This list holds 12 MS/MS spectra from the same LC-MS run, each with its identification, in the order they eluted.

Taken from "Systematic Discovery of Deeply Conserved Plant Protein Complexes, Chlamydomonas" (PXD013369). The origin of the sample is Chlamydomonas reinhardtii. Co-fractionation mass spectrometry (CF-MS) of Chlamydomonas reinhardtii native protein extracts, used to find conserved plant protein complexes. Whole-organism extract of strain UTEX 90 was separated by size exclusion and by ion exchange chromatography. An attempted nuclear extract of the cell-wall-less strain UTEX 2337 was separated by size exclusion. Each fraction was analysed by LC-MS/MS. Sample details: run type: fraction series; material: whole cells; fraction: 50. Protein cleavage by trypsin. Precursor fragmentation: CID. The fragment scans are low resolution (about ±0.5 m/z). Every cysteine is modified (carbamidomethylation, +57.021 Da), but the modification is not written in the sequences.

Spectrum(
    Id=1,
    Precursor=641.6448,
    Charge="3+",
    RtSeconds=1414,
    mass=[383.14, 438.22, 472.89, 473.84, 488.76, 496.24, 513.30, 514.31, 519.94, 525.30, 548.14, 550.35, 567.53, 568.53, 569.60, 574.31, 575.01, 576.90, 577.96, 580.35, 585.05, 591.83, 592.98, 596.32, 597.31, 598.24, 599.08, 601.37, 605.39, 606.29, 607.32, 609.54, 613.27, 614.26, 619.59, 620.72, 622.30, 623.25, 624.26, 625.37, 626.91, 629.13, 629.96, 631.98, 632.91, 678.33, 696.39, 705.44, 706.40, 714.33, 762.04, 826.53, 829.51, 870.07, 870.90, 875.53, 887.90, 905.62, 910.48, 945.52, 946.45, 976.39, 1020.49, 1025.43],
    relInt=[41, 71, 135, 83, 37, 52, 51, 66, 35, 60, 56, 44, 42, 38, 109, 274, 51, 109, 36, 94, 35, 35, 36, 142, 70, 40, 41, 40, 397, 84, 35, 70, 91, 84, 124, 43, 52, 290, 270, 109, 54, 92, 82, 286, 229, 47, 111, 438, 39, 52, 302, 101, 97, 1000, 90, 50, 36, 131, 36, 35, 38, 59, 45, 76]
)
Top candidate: LASELEAGGGGGGGDVASPGHK (firm, 99%)
Modified residues: none; Error: -0.2 ppm; Intensity explained: 49%
Fragment assignments: 438.22 is y4+ | 496.24 is b5-H2O+ | 514.31 is b5+ | 525.30 is y5+ | 576.90 is y14++ | 580.35 is y20+++ | 596.32 is y6+ | 597.31 is y6+ isotope | 605.39 is y15++ | 631.98 is y16-H2O++ | 696.39 is b7-H2O+ or y17-H2O++ | 705.44 is y17++ | 714.33 is b7+ | 762.04 is y18++ | 826.53 is y19++ | 870.07 is y20++ | 905.62 is y21++

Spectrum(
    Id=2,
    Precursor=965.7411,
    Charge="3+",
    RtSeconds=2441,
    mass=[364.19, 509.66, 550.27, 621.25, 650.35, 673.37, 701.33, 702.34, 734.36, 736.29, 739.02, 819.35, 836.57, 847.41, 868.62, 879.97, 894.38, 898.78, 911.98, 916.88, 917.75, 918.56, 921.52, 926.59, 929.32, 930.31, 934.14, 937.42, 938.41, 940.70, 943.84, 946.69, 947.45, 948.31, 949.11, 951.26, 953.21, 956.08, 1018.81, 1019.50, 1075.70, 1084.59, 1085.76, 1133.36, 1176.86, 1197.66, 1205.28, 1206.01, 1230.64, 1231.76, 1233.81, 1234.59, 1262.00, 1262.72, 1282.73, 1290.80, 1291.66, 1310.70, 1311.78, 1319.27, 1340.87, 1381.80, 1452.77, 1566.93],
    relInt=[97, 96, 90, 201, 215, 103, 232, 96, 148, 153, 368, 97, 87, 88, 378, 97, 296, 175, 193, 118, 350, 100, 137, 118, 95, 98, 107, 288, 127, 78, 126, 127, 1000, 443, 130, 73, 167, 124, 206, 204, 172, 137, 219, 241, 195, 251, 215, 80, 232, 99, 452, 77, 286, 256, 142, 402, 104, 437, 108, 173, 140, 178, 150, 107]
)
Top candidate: SGGGGGGGGSDLDWGSDGGGGDDYQPGRLER (good, 90%)
Modified residues: none; Error: -2.5 ppm; Intensity explained: 31%
Fragment assignments: 364.19 is y6++ | 739.02 is b18++ | 868.62 is y17++ | 879.97 is y27+++ | 917.75 is y29+++ | 930.31 is b23-H2O++ | 1018.81 is y19++ or y8+ | 1075.70 is y20++ | 1176.86 is y22++ | 1205.28 is y23++ | 1230.64 is y10-H2O+ | 1231.76 is y10-H2O+ isotope | 1233.81 is y24++ | 1262.00 is y25++ | 1290.80 is y26++ | 1319.27 is y27++

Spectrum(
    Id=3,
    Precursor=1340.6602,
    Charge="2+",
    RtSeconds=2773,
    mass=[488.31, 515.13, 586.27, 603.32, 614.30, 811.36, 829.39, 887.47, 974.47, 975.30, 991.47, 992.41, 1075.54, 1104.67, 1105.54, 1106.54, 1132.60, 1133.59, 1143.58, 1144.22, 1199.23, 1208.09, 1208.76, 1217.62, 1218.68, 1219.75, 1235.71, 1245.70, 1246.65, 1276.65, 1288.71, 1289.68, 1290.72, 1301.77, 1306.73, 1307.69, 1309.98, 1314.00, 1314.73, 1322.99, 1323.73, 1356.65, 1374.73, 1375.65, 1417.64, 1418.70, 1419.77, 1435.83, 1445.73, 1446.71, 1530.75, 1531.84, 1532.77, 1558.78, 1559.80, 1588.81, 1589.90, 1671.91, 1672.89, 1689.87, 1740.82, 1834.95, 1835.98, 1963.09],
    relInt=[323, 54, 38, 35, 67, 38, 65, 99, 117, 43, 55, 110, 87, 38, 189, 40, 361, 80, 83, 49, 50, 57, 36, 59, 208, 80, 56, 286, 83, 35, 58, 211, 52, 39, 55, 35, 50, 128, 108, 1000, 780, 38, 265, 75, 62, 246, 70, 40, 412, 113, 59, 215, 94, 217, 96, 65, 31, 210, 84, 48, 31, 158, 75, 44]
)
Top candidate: QHEHVSQYLLAELGTSGNLDGQQR (firm, 99%)
Modified residues: none; Error: +2.1 ppm; Intensity explained: 72%
Fragment assignments: 488.31 is y4+ | 515.13 is b4-NH3+ | 586.27 is y5-NH3+ | 614.30 is b5-NH3+ | 829.39 is b7-NH3+ | 887.47 is y8+ | 974.47 is y9+ | 975.30 is y9+ isotope | 991.47 is b8-H2O+ | 992.41 is b8-NH3+ | 1075.54 is y10+ | 1104.67 is b9-H2O+ | 1105.54 is b9-NH3+ | 1106.54 is b9-NH3+ isotope | 1132.60 is y11+ | 1133.59 is y11+ isotope | 1143.58 is y21++ | 1199.23 is y22-H2O++ | 1208.09 is y22++ | 1217.62 is b10-H2O+ | 1218.68 is b10-NH3+ | 1219.75 is b10-NH3+ isotope | 1235.71 is b10+ | 1245.70 is y12+ | 1246.65 is y12+ isotope | 1276.65 is y23++ | 1288.71 is b11-H2O+ | 1289.68 is b11-NH3+ | 1290.72 is b11-NH3+ isotope | 1306.73 is b11+ | 1307.69 is b11+ isotope | 1356.65 is y13-H2O+ | 1374.73 is y13+ | 1375.65 is y13+ isotope | 1417.64 is b12-H2O+ | 1418.70 is b12-NH3+ | 1419.77 is b12-NH3+ isotope | 1435.83 is b12+ | 1445.73 is y14+ | 1446.71 is y14+ isotope | 1530.75 is b13-H2O+ | 1531.84 is b13-NH3+ | 1532.77 is b13-NH3+ isotope | 1558.78 is y15+ | 1559.80 is y15+ isotope | 1588.81 is b14-NH3+ | 1589.90 is b14-NH3+ isotope | 1671.91 is y16+ | 1672.89 is y16+ isotope | 1689.87 is b15-NH3+ | 1834.95 is y17+ | 1835.98 is y17+ isotope | 1963.09 is y18+

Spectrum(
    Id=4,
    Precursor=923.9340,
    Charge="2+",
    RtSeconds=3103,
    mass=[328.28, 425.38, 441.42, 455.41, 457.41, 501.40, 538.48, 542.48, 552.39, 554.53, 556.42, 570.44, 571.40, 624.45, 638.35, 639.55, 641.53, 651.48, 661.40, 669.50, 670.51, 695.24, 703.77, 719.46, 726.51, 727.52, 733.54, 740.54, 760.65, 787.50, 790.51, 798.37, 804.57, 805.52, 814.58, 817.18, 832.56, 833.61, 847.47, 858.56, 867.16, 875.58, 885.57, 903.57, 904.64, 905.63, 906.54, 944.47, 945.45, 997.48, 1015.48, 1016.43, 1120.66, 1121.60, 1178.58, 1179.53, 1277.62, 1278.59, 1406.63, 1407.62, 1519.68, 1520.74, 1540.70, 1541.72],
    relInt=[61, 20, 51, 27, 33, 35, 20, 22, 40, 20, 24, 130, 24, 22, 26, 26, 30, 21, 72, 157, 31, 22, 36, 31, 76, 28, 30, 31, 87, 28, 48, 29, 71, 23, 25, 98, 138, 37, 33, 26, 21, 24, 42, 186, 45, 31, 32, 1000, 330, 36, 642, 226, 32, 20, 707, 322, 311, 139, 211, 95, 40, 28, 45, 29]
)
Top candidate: DVLLEVYAPWCGHCK (firm, 99%)
Modified residues: only the fixed ones; Error: -0.4 ppm; Intensity explained: 88%
Fragment assignments: 328.28 is b3+ | 441.42 is b4+ | 501.40 is y4+ | 542.48 is a5+ | 552.39 is b5-H2O+ | 570.44 is b5+ | 571.40 is b5+ isotope | 641.53 is a6+ | 651.48 is b6-H2O+ | 661.40 is y5+ | 669.50 is b6+ | 670.51 is b6+ isotope | 760.65 is y12++ | 804.57 is a7+ | 814.58 is b7-H2O+ | 817.18 is y13++ | 832.56 is b7+ | 833.61 is b7+ isotope | 847.47 is y6+ | 875.58 is a8+ | 885.57 is b8-H2O+ | 903.57 is b8+ | 904.64 is b8+ isotope | 944.47 is y7+ | 945.45 is y7+ isotope | 997.48 is y8-H2O+ | 1015.48 is y8+ | 1016.43 is y8+ isotope | 1178.58 is y9+ | 1179.53 is y9+ isotope | 1277.62 is y10+ | 1278.59 is y10+ isotope | 1406.63 is y11+ | 1407.62 is y11+ isotope | 1519.68 is y12+ | 1520.74 is y12+ isotope | 1540.70 is b13+ | 1541.72 is b13+ isotope

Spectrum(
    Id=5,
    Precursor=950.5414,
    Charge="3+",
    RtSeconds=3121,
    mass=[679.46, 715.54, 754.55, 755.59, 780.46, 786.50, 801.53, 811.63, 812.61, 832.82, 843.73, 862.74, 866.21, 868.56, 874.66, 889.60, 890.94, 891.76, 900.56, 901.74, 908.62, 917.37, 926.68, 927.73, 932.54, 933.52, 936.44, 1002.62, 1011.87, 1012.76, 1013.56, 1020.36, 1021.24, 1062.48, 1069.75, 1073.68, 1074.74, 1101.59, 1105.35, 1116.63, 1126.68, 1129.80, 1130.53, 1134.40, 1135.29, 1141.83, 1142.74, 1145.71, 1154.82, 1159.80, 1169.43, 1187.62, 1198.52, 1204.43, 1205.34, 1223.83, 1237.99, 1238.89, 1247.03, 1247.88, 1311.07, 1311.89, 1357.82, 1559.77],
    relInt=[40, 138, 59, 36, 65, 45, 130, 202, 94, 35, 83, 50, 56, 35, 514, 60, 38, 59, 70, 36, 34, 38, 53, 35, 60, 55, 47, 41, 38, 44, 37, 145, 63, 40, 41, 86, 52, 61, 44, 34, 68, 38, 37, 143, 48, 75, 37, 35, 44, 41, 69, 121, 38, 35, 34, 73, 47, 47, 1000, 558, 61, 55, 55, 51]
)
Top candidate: TKKPLCVELGPGVLGNIFDGIQRPLK (firm, 99%)
Modified residues: only the fixed ones; Error: +0.9 ppm; Intensity explained: 48%
Fragment assignments: 754.55 is y6+ | 755.59 is y6+ isotope | 811.63 is y7+ | 812.61 is y7+ isotope | 862.74 is y16++ | 874.66 is y24+++ | 908.62 is y8-H2O+ | 926.68 is y8+ | 927.73 is y8+ isotope | 1020.36 is b19++ | 1069.75 is b9+ | 1073.68 is y9+ | 1074.74 is y9+ isotope | 1105.35 is b21++ | 1126.68 is b10+ | 1141.83 is y21++ | 1223.83 is b11+ | 1247.03 is y23++ | 1357.82 is y12+

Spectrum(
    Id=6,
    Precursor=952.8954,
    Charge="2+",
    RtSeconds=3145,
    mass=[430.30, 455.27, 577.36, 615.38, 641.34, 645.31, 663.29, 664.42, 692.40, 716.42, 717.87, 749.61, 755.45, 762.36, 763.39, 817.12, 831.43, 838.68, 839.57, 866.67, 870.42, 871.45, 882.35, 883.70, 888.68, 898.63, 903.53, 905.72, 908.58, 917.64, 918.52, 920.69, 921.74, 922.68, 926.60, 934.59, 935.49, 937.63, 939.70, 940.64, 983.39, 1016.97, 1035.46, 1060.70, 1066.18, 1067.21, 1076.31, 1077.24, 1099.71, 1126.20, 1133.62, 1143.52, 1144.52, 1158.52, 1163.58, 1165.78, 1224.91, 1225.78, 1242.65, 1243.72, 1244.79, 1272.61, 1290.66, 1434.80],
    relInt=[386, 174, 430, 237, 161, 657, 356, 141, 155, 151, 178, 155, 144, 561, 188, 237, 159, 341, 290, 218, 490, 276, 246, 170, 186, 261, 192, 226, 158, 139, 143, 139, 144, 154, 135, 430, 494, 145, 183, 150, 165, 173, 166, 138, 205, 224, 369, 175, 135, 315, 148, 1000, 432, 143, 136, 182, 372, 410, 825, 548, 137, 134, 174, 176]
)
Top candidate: [Acetyl]-MECTVVCIDNSEYSR (firm, 99%)
Modified residues: acetylation on the N-terminus; Error: +0.6 ppm; Intensity explained: 38%
Fragment assignments: 641.34 is y5+ | 645.31 is b5-H2O+ | 663.29 is b5+ | 664.42 is b5+ isotope | 755.45 is y6+ | 762.36 is b6+ | 763.39 is b6+ isotope | 866.67 is y14++ | 870.42 is y7+ | 871.45 is y7+ isotope | 983.39 is y8+ | 1035.46 is b8+ | 1143.52 is y9+ | 1144.52 is y9+ isotope | 1242.65 is y10+ | 1243.72 is y10+ isotope

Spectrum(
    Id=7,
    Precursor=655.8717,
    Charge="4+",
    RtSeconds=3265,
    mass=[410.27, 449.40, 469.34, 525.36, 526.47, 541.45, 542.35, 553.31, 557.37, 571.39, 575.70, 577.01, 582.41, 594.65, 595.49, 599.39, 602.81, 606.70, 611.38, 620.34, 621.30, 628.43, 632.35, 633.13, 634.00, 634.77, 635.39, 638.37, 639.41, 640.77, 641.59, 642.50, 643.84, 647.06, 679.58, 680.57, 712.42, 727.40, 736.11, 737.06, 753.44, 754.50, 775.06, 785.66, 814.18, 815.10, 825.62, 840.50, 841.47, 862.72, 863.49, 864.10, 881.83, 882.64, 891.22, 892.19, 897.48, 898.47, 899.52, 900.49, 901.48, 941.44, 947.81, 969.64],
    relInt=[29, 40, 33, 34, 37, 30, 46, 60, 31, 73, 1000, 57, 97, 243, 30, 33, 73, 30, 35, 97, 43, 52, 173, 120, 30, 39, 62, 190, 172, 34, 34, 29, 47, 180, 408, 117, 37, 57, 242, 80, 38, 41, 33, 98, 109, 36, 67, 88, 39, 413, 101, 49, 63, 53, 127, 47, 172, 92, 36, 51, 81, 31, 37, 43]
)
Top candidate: KPLCVELGPGVLGNIFDGIQRPLK (good, 90%)
Modified residues: only the fixed ones; Error: +0.2 ppm; Intensity explained: 53%
Fragment assignments: 575.70 is y16+++ or b11++ | 594.65 is y17+++ | 632.35 is b12++ or y18+++ | 679.58 is y12++ | 727.40 is b6+ | 736.11 is y13++ | 754.50 is y6+ | 785.66 is y14++ | 814.18 is y15++ | 840.50 is b7+ | 841.47 is b7+ isotope | 862.72 is y16++ | 891.22 is y17++ | 897.48 is b8+ | 898.47 is b8+ isotope

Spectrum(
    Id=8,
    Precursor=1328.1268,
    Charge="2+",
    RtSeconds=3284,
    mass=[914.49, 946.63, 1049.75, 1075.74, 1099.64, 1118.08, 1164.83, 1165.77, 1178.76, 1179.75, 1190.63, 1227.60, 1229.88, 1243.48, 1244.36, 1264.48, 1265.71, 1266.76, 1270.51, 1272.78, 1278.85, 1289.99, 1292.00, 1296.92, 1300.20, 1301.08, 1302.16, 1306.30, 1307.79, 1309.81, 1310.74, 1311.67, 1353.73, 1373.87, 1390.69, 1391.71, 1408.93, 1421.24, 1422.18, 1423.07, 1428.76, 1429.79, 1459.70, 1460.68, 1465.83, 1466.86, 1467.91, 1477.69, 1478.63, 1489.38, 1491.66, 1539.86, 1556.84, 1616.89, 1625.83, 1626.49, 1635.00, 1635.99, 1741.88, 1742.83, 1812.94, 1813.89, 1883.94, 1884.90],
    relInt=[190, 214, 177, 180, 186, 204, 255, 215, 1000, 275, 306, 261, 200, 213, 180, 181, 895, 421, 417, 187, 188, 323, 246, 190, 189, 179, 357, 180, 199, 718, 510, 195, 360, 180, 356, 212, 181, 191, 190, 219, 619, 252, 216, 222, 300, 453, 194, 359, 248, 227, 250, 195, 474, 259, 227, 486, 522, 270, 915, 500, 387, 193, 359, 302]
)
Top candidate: NGDAWVEAAGQQYSPSQMGAFVLTK (good, 90%)
Modified residues: none; Error: -1.7 ppm; Intensity explained: 44%
Fragment assignments: 914.49 is b9+ | 1099.64 is b11+ | 1178.76 is y11+ | 1179.75 is y11+ isotope | 1227.60 is b12+ | 1265.71 is y12+ | 1266.76 is y12+ isotope | 1390.69 is b13+ | 1391.71 is b13+ isotope | 1428.76 is y13+ | 1429.79 is y13+ isotope | 1459.70 is b14-H2O+ | 1460.68 is b14-NH3+ | 1477.69 is b14+ | 1478.63 is b14+ isotope | 1556.84 is y14+ | 1741.88 is y16+ | 1742.83 is y16+ isotope | 1812.94 is y17+ | 1813.89 is y17+ isotope | 1883.94 is y18+ | 1884.90 is y18+ isotope

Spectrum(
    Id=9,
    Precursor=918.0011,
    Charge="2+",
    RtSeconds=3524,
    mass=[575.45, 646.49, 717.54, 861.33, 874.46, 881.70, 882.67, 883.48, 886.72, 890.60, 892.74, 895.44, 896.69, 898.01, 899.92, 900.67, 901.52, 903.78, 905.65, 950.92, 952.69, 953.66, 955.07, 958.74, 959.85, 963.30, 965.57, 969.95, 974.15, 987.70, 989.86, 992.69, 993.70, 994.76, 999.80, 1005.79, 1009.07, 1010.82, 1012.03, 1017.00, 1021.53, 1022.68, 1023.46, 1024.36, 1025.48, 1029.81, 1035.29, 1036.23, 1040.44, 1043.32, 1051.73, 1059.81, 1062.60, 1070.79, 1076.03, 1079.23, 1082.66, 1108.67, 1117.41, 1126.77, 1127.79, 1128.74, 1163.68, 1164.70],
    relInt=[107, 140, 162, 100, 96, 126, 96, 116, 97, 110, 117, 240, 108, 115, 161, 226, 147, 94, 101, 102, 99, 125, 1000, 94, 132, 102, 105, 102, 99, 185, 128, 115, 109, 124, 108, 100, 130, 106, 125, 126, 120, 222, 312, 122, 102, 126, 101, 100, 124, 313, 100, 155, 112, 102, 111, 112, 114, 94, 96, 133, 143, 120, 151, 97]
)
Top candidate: TTLTAAITMTLAAAGGSVGK (good, 90%)
Modified residues: none; Error: +0.4 ppm; Intensity explained: 11%
Fragment assignments: 575.45 is y7+ | 646.49 is y8+ | 717.54 is y9+ | 987.70 is b10-H2O+ | 1062.60 is y12+ | 1163.68 is y13+ | 1164.70 is y13+ isotope

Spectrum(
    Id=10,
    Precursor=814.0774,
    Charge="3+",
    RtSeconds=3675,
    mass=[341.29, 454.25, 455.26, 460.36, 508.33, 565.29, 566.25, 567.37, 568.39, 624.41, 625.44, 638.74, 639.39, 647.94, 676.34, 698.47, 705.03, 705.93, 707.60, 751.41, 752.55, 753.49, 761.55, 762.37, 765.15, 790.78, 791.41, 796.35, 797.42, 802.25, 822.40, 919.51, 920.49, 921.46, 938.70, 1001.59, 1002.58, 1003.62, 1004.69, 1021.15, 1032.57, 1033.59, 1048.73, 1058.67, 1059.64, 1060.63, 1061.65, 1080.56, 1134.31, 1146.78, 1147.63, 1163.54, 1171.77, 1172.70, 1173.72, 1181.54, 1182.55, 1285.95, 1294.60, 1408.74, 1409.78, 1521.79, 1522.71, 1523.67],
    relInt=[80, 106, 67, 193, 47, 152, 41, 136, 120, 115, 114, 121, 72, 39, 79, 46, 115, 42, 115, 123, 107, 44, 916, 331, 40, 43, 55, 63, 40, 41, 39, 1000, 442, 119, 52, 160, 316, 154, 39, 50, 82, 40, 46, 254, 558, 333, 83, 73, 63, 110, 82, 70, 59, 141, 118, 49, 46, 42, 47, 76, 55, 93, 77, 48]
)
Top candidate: LAACFLDSMATLNLPAWGYGIR (firm, 99%)
Modified residues: only the fixed ones; Error: +1.0 ppm; Intensity explained: 51%
Fragment assignments: 460.36 is y8++ | 508.33 is y4+ | 565.29 is y5+ | 566.25 is y5+ isotope | 638.74 is b12-H2O++ | 647.94 is b12++ | 676.34 is b6+ | 705.03 is b13++ | 707.60 is y13-H2O++ | 751.41 is y6+ | 761.55 is b14++ | 791.41 is b7+ | 822.40 is y7+ | 919.51 is y8+ | 920.49 is y8+ isotope | 938.70 is b17++ | 1032.57 is y9+ | 1033.59 is y9+ isotope | 1048.73 is b19++ | 1080.56 is b10+ | 1146.78 is y10+ | 1147.63 is y10+ isotope | 1163.54 is b11-H2O+ | 1181.54 is b11+ | 1294.60 is b12+ | 1408.74 is b13+ | 1409.78 is b13+ isotope | 1521.79 is b14+ | 1522.71 is b14+ isotope

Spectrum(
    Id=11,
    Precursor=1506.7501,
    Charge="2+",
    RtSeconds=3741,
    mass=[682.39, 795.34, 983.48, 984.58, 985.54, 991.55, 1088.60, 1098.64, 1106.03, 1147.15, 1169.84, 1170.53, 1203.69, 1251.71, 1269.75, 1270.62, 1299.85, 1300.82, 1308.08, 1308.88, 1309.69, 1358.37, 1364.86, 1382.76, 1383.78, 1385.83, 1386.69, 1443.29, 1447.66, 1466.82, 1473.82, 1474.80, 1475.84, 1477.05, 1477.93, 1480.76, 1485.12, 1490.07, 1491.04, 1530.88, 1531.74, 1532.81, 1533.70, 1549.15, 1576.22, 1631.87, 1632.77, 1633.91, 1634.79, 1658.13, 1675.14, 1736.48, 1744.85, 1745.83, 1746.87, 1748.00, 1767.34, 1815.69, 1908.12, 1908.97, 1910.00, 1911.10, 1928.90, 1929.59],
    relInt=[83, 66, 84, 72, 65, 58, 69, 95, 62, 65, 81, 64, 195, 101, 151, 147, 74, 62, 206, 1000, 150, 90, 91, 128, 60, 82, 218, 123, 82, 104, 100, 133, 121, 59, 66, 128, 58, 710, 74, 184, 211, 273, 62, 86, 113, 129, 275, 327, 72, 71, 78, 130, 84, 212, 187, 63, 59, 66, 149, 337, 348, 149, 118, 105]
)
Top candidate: ELGVPIIMHDYLTGGFTANTSLAIYCR (good, 90%)
Modified residues: only the fixed ones; Error: -0.9 ppm; Intensity explained: 20%
Fragment assignments: 682.39 is y5+ | 795.34 is y6+ | 983.48 is y8+ | 1088.60 is b10-NH3+ | 1251.71 is y11-H2O+ or b11-NH3+ | 1269.75 is y11+ | 1270.62 is y11+ isotope | 1308.08 is y23++ | 1385.83 is y25++ | 1473.82 is y13+ | 1530.88 is y14+ | 1531.74 is y14+ isotope | 1631.87 is y15+ | 1744.85 is y16+ | 1908.12 is y17+

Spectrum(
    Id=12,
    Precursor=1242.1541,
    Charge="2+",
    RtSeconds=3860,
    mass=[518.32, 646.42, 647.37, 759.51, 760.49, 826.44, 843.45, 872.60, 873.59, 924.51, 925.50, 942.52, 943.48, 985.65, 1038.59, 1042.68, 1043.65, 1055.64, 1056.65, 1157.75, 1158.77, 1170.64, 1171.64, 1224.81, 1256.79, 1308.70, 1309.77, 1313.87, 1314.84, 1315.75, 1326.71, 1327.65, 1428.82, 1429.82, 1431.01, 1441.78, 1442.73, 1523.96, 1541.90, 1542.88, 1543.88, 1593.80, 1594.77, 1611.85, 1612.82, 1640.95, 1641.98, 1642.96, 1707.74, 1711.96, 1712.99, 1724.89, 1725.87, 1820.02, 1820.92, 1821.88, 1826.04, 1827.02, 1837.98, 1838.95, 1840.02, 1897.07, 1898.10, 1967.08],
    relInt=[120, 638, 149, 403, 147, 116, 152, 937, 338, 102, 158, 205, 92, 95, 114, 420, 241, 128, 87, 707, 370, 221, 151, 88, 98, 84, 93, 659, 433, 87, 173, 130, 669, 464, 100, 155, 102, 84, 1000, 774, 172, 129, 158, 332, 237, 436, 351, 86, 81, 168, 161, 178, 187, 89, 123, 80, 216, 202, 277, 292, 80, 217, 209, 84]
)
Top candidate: AEATDVANAVLDGVDGILLGAETLR (firm, 99%)
Modified residues: none; Error: +0.9 ppm; Intensity explained: 95%
Fragment assignments: 518.32 is y4+ | 646.42 is y6+ | 647.37 is y6+ isotope | 759.51 is y7+ | 760.49 is y7+ isotope | 826.44 is b9-NH3+ | 843.45 is b9+ | 872.60 is y8+ | 873.59 is y8+ isotope | 924.51 is b10-H2O+ | 925.50 is b10-NH3+ | 942.52 is b10+ | 943.48 is b10+ isotope | 985.65 is y9+ | 1038.59 is b11-NH3+ | 1042.68 is y10+ | 1043.65 is y10+ isotope | 1055.64 is b11+ | 1056.65 is b11+ isotope | 1157.75 is y11+ | 1158.77 is y11+ isotope | 1170.64 is b12+ | 1171.64 is b12+ isotope | 1256.79 is y12+ | 1308.70 is b14-H2O+ | 1309.77 is b14-NH3+ | 1313.87 is y13+ | 1314.84 is y13+ isotope | 1326.71 is b14+ | 1327.65 is b14+ isotope | 1428.82 is y14+ | 1429.82 is y14+ isotope | 1441.78 is b15+ | 1442.73 is b15+ isotope | 1523.96 is y15-H2O+ | 1541.90 is y15+ | 1542.88 is y15+ isotope | 1593.80 is b17-H2O+ | 1594.77 is b17-NH3+ | 1611.85 is b17+ | 1612.82 is b17+ isotope | 1640.95 is y16+ | 1641.98 is y16+ isotope | 1711.96 is y17+ | 1712.99 is y17+ isotope | 1724.89 is b18+ | 1725.87 is b18+ isotope | 1820.02 is b19-H2O+ | 1820.92 is b19-NH3+ | 1821.88 is b19-NH3+ isotope | 1826.04 is y18+ | 1827.02 is y18+ isotope | 1837.98 is b19+ | 1838.95 is b19+ isotope | 1897.07 is y19+ | 1898.10 is y19+ isotope